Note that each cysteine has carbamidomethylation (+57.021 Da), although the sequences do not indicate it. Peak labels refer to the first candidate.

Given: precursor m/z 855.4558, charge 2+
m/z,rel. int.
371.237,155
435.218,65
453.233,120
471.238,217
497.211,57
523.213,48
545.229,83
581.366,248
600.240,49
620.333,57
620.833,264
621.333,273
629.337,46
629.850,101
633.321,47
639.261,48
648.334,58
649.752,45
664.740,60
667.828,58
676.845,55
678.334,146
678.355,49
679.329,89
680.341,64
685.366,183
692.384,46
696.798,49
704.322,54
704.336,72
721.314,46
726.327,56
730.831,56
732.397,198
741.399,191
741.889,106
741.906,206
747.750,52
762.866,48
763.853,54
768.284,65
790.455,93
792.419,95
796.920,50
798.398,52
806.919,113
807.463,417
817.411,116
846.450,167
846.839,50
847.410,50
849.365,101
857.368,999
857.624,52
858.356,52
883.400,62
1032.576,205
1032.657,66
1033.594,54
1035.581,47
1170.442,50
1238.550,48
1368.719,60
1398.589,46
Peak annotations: 371.237 -> y3 +PVR, 581.366 -> y5 +PI, 807.463 -> y7 +PE, 1032.576 -> y9 +PQ, 629.337 -> y11++ +PQ, 1368.719 -> y12 +E[Dehydrated], 741.399 -> y13++ +I, 453.233 -> b4, 678.355 -> b6 +PQ, 790.455 -> y7-NH3, 620.333 -> y11-H2O++, 620.833 -> y11-NH3++, 732.397 -> y13-H2O++, 796.920 -> y14-H2O++, 435.218 -> b4-H2O, 846.450 -> parent-H2O++, 621.333 -> y11-NH3++ iso1, 741.906 -> y13++ iso1
Top candidate: VEIE[Dehydrated]PQPQPEPIPVR
Reliability: likely
Other candidates: VE[Dehydrated]IEPQPQPEPIPVR (long shot)

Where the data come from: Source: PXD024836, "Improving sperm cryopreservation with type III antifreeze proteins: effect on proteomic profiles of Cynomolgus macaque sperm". The sample: organism: Macaca fascicularis; material: sperm. Digested with trypsin. Spectra from timsTOF Pro.